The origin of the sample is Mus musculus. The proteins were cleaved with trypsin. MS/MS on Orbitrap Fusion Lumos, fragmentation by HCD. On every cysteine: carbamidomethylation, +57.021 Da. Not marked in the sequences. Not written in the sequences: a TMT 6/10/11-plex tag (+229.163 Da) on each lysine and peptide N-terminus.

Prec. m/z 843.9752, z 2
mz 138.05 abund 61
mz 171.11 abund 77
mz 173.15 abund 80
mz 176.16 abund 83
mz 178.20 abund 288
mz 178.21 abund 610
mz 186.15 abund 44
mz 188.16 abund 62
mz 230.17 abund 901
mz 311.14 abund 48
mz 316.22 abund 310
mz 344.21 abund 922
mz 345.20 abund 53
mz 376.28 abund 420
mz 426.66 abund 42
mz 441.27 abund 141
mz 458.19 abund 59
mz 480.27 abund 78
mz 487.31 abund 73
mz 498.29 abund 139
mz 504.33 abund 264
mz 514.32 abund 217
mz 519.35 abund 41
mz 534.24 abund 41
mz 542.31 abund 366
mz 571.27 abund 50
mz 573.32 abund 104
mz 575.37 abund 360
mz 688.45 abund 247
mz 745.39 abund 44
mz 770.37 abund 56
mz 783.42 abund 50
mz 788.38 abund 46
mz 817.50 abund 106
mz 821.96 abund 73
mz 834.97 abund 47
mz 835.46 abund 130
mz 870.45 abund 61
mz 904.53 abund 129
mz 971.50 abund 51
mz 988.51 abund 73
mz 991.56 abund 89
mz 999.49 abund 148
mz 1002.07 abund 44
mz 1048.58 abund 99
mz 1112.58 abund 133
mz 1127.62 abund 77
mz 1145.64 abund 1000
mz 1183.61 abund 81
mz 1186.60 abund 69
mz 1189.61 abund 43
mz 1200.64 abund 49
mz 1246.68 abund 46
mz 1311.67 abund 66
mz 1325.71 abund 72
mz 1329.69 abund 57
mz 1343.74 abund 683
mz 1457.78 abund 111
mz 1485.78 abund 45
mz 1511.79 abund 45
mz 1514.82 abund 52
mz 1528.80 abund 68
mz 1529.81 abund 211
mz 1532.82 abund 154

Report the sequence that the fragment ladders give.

The neutral mass of the precursor (m/z 843.9752, 2+) is 1685.936 Da.

The y ions, taken from the C-terminus, build up from water plus a proton (19.018):
y1 376.28: +357.26 = K(+229.16)
y2 504.33: +128.05 = Q
y3 575.37: +71.04 = A
y4 688.45: +113.08 = L/I
y5 817.50: +129.05 = E
y6 904.53: +87.03 = S
y7 991.56: +87.03 = S
y8 1048.58: +57.02 = G
y9 1145.64: +97.06 = P
y10 1246.68: +101.04 = T
y11 1343.74: +97.06 = P
Going from the last y ion to the whole peptide (MH+): 343.20 = N with the terminal +229.16

b series from the N-terminal end, starting value H+ (1.007):
b1 344.21: +343.20 = N with the terminal +229.16
b2 441.27: +97.06 = P
b3 542.31: +101.04 = T
b? 783.42: +241.11 = a gap (residues unknown)
b? 870.45: +87.03 = S
b? 999.49: +129.04 = E
b? 1112.58: +113.09 = L/I
b? 1183.61: +71.03 = A
b? 1311.67: +128.06 = Q
From the end of the b ladder to the whole peptide (MH+, less water): 357.26 = K(+229.16)

Record: peptide NPTPGSSELAQK, matched; mass 1685.935 Da, calculated. Note that the steps do not separate L from I.

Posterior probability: 99%
Matched peaks:
- y9, 1145.64
- b1, 344.21
- cleaved tag, 230.17
- y11, 1343.74
- y1, 376.28
- b3, 542.31
- y3, 575.37
- a1, 316.22
- y2, 504.33
- y4, 688.45
- a3, 514.32
- b8, 999.49
- b2, 441.27
- b9, 1112.58
- p-NH3^2, 835.46
- y6, 904.53
- y5, 817.50
- y9^2, 573.32
- y8, 1048.58
- y7, 991.56
- b10, 1183.61
- y9-H2O, 1127.62
- y2-NH3, 487.31
- b11, 1311.67
- b7, 870.45
- int(PGSSE), 458.19
- a8, 971.50
- int(PGSSEL), 571.27
- b6, 783.42
- p-H2O^2, 834.97
- y10, 1246.68